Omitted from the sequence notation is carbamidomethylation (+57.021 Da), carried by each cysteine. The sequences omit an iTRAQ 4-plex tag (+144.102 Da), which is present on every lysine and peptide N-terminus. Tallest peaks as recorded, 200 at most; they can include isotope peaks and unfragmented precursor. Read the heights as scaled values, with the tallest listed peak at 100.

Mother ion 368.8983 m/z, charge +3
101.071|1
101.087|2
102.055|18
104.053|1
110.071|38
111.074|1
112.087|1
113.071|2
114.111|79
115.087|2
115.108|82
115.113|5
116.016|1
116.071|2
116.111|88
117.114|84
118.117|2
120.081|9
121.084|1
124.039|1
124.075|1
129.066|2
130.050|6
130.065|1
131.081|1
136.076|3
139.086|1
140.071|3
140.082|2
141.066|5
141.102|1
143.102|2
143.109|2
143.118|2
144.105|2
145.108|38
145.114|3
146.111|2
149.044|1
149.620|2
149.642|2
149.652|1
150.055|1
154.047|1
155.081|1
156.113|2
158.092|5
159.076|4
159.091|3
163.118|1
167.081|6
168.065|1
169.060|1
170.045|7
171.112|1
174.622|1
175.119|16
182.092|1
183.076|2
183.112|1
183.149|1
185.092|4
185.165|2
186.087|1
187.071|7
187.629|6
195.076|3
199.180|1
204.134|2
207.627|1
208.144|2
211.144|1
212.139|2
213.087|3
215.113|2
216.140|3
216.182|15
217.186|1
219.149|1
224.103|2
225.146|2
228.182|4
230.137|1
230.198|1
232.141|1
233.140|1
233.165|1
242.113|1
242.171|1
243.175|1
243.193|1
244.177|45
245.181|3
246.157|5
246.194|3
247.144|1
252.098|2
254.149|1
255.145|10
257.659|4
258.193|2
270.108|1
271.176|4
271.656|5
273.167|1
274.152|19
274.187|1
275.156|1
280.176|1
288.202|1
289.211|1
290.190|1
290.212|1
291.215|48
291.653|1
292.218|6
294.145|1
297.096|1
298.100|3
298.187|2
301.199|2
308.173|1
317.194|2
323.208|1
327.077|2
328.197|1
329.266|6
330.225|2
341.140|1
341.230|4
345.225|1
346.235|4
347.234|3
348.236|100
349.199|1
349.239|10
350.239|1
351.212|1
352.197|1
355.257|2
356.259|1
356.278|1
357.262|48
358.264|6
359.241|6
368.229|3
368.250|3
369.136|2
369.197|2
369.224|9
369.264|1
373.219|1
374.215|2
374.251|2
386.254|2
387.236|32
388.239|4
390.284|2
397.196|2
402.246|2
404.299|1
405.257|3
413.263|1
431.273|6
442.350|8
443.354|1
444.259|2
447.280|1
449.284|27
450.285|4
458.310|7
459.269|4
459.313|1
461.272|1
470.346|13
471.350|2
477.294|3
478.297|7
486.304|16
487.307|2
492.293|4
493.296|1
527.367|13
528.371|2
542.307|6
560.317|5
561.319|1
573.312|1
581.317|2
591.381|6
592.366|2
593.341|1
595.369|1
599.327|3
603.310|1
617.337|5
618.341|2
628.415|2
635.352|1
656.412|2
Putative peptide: VLLGETGK 99%
Elemental formula: C44[13C]6H89N11[15N]2O14
Calculated monoisotopic mass: 1103.6794 Da
Share of listed intensity explained: 64%
Backbone bonds with an ion: 7 of 7
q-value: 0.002
Source protein: Small ribosomal subunit protein uS17 (Rps11, P62281)
Position in protein: 23-30
Precursor neutral mass: 1103.673 Da
Residues the ladder does not order: none
Matched peaks: 102.055: E immonium, 114.111: tag reporter, 115.108: tag reporter, 115.113: tag reporter, 116.111: tag reporter, 117.114: tag reporter, 118.117: tag reporter 13C, 131.081: TG-CO internal, 141.066: TG-H2O internal, 143.118: LG-CO internal, 145.108: tag ion, 146.111: tag ion 13C, 159.076: TG internal, 169.060: GE-H2O internal, 171.112: LG internal, 174.622: y2++, 187.071: GE internal, 216.140: y3-H2O++, 216.182: a1, 217.186: a1 13C, 225.146: y3++, 244.177: b1, 245.181: b1 13C, 274.187: y1-NH3, 291.215: y1, 292.218: y1 13C, 329.266: a2, 330.225: y2-H2O, 348.236: y2, 349.239: y2 13C, 350.239: y2 13C2, 357.262: b2, 358.264: b2 13C, 431.273: y3-H2O, 442.350: a3, 443.354: a3 13C, 449.284: y3, 450.285: y3 13C, 470.346: b3, 471.350: b3 13C, 527.367: b4, 528.371: b4 13C, 560.317: y4-H2O, 561.319: y4-H2O 13C, 617.337: y5-H2O, 618.341: y5-H2O 13C, 628.415: a5, 635.352: y5, 656.412: b5

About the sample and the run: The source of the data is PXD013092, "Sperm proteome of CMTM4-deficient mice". The sample comes from Mus musculus. Conditions of this sample: material: sperm; itraq mix: Cmtm4 knockout and wild type. Cleaved with trypsin. The peptides were measured on Q Exactive.